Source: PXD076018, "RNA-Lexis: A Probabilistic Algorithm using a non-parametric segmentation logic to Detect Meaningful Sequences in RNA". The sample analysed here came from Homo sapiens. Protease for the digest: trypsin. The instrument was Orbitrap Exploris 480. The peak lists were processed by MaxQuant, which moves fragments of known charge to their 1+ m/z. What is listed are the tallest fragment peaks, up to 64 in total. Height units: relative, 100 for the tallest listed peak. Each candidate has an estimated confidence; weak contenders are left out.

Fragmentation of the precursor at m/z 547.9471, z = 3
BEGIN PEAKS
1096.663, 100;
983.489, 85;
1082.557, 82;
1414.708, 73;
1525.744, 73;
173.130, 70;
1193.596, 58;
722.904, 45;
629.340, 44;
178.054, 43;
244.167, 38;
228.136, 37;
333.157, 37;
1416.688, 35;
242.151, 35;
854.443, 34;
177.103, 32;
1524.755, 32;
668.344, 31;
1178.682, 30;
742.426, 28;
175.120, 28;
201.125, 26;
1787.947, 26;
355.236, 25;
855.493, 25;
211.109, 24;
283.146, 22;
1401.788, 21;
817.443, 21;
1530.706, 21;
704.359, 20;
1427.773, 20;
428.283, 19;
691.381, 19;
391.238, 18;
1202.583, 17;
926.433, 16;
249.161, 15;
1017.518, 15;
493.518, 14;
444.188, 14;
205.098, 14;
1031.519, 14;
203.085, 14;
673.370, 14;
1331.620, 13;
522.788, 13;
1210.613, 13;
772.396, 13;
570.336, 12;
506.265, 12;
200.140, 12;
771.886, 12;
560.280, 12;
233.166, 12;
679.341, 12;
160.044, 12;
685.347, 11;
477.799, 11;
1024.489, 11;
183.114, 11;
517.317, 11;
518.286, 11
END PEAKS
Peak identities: y2+ (244.167), y3+ (391.238), y4+ (506.265), y5+ (691.381), y6+ (854.443), y7+ (983.489), y8+ (1082.557), y9+ (1210.613), y10++ (679.341), y11+ (1414.708), y12++ (771.886), b2+ (228.136), b5+ (560.280), y5-H2O+ (673.370), y9-NH3+ (1193.596), y12-H2O+ (1524.755), y12-NH3+ (1525.744), b2-NH3+ (211.109), a2+ (200.140), int(QGF) (333.157)
Peptide call: VQGFQVEYK(+57.02)DFPK
Reliability: 90%
PTMs: carbamidomethylation on K9
Formula: C77H112N18O22
Precursor mass error: -0.2 ppm
Matched intensity: 40%
Backbone bonds with an ion: 11 of 12